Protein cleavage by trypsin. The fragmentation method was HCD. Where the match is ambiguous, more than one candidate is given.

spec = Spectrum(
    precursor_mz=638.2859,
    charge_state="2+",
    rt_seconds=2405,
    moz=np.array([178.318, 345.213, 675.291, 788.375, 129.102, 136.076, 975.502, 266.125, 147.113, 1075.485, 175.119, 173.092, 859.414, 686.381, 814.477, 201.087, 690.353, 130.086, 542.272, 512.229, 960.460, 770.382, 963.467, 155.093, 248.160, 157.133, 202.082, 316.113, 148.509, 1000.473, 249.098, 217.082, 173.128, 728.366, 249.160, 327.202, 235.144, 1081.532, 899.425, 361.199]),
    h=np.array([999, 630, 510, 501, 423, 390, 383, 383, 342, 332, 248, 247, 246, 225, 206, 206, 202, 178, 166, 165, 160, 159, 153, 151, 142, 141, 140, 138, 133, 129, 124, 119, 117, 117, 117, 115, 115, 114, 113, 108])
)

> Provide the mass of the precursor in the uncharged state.
Taking the proton mass 1.00728 off the m/z and then multiplying by 2 gives 1274.557 Da.

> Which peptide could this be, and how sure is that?
AEDTAIYYCAR, probability 0.99

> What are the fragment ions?
675.29 [y5], 788.38 [y6], 136.08 [imm. Y], 1075.49 [y9], 175.12 [y1], 173.09 [a2], 859.41 [y7], 201.09 [b2], 512.23 [y4], 960.46 [y8], 316.11 [b3]